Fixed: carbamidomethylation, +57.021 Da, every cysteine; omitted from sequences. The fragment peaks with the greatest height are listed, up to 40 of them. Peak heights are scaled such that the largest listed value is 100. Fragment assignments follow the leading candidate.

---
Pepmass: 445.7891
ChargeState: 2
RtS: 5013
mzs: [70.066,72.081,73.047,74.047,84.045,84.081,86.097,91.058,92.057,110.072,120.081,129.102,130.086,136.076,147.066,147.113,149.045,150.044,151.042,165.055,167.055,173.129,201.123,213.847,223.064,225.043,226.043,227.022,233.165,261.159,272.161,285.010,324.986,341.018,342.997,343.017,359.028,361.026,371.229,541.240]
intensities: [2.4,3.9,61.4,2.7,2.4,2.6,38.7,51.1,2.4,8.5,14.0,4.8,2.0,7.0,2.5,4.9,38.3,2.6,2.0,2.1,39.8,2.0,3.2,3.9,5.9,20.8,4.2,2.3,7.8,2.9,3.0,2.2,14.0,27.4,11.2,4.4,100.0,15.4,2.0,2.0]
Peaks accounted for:
147.113,y1
261.159,b2
129.102,y1-H2O
130.086,y1-NH3
233.165,a2
72.081,imm V
84.081,imm K-NH3
86.097,imm L/I
120.081,imm F
Interpretation: IFISLAVK
Probability: 0.80
Measured neutral mass: 889.564 Da

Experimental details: Organism of origin: Staphylococcus aureus. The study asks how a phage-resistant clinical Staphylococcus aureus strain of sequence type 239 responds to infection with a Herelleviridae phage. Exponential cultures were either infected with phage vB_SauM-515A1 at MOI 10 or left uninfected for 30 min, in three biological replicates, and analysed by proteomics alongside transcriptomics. Recorded for this sample: strain: SA191REV (sequence type 239); material: cells; medium: LB. Enzymatic digestion was performed using trypsin. The instrument used was Q Exactive HF.